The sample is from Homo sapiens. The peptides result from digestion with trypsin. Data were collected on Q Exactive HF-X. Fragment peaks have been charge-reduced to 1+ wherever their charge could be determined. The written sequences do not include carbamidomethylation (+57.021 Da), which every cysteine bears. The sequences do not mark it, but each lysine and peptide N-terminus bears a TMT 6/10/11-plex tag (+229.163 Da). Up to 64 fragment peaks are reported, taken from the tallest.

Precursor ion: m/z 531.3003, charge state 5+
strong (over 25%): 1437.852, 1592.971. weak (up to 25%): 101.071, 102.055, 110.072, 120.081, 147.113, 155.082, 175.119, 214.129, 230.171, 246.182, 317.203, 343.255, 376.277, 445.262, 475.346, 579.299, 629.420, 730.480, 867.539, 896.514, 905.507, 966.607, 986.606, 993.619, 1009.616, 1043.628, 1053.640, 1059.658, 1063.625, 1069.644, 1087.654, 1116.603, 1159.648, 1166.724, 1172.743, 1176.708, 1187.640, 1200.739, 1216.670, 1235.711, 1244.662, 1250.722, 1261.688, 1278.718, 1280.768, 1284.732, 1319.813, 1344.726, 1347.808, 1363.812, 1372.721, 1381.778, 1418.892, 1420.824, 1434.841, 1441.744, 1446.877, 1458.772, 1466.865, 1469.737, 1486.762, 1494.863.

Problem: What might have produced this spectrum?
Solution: SFDLGRPGGAGQNISVHKTPR
Conf.: firm
Other candidates: n/a

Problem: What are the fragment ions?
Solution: 175.119 = y1, 730.480 = y4, 867.539 = y5, 966.607 = y6, 1053.640 = y7, 1166.724 = y8, 1280.768 = y9, 317.203 = b1, 579.299 = b3, 905.507 = b6, 1116.603 = b9, 1187.640 = b10, 1244.662 = b11, 1372.721 = b12, 1486.762 = b13, 1159.648 = y20-H2O 2+, 1469.737 = b13-NH3, 1216.670 = a11, 1344.726 = a12, 1458.772 = a13, 101.071 = immonium Q, 110.072 = immonium H, 120.081 = immonium F, 230.171 = cleaved tag

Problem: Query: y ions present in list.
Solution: y1, y4, y5, y6, y7, y8 and y9.

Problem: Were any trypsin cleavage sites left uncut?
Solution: Missed sites: 1, after K18.

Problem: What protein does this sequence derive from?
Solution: Cytospin-B (SPECC1, Q5M775), residues 826 to 846.

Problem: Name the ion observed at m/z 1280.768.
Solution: Peak m/z 1280.768 -> y9: the last 9 residues (NISVHKTPR), charge 1+.